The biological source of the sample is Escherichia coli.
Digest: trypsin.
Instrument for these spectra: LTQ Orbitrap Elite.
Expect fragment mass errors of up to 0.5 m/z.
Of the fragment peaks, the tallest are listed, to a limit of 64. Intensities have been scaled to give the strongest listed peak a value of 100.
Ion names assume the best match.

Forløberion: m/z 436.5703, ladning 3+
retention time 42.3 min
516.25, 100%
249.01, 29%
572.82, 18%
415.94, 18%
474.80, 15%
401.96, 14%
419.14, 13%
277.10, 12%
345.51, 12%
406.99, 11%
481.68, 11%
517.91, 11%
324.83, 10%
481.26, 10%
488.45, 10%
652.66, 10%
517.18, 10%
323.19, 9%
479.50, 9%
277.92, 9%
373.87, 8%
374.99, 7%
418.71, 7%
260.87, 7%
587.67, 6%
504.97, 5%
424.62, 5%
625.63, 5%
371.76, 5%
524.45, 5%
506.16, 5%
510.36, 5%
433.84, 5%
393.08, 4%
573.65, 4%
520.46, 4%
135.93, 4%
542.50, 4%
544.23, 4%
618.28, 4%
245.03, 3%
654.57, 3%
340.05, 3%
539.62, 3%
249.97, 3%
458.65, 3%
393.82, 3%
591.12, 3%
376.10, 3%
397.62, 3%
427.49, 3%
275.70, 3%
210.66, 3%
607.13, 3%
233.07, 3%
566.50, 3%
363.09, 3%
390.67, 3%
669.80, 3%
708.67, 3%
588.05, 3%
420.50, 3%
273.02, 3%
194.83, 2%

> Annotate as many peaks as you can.
516.25 -> y9^2 | 572.82 -> y10^2 | 277.10 -> b2 | 345.51 -> b6^2 or y6^2 | 618.28 -> b5

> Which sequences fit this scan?
YLDLIANDKSR (firm)

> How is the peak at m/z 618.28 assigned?
At m/z 618.28 the ion is b5, which denotes the first 5 residues (YLDLI), charge 1+.

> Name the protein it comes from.
Lysine--tRNA ligase, heat inducible (lysU, P0A8N6), residues 171 to 181.

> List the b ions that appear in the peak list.
b2 and b5.

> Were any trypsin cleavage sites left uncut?
Uncut after K9; total 1.